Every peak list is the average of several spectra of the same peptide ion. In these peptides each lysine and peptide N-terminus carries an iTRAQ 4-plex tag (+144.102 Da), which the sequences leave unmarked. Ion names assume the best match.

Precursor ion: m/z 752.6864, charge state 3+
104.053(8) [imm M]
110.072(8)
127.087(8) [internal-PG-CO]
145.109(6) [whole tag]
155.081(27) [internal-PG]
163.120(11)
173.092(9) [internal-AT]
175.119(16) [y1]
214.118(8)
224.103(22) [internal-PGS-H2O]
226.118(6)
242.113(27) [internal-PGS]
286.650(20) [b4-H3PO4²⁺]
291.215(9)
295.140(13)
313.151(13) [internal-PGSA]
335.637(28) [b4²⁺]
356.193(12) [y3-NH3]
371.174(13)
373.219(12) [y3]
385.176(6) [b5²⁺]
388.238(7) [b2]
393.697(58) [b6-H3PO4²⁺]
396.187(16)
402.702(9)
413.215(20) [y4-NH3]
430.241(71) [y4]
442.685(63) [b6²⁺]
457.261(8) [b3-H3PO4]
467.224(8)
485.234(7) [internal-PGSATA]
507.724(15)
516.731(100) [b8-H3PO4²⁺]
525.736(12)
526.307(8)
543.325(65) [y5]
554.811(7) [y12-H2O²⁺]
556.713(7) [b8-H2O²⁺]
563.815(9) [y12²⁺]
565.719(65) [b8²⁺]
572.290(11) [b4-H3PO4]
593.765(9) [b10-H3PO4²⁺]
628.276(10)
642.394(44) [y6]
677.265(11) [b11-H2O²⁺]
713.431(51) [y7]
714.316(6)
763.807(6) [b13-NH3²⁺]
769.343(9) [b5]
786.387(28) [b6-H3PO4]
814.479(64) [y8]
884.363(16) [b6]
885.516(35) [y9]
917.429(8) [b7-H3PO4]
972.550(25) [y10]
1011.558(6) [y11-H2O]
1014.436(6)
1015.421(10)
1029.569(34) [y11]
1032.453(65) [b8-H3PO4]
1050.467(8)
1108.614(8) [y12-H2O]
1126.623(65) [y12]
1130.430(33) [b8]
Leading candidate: SRS(+79.97)DVDMDPGSATAVLGPTR
Estimated probability: 80%
Alternative assignments: S(+79.97)RSDVDMDPGSATAVLGPTR 20%
These differ only in where the modification sits.

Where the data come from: The sample was prepared from Mus musculus. Method used for fragmentation: HCD.